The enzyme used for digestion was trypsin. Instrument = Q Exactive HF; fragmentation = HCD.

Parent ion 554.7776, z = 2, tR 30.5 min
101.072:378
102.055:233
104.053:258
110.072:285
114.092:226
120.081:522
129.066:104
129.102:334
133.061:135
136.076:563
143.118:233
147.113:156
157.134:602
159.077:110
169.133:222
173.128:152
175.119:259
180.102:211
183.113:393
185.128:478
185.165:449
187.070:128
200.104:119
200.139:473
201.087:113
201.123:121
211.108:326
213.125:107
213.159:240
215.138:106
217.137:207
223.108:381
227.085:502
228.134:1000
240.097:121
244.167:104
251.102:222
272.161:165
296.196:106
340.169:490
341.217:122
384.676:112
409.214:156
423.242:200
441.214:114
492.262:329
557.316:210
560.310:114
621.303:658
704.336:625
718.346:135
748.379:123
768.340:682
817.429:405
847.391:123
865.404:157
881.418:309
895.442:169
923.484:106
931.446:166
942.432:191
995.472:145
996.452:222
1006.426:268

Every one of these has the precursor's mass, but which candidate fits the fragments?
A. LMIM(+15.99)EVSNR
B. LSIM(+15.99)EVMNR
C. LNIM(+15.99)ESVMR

It's C: LNIM(+15.99)ESVMR.

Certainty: very strong
Assignments: 175.119: y1 | 492.262: y4 | 621.303: y5 | 768.340: y6 | 384.676: y6²⁺ | 881.418: y7 | 441.214: y7²⁺ | 995.472: y8 | 228.134: b2 | 341.217: b3 | 704.336: b6 | 817.429: y7-CH4SO | 409.214: y7-CH4SO²⁺ | 211.108: b2-NH3 | 200.139: a2 | 102.055: imm E | 104.053: imm M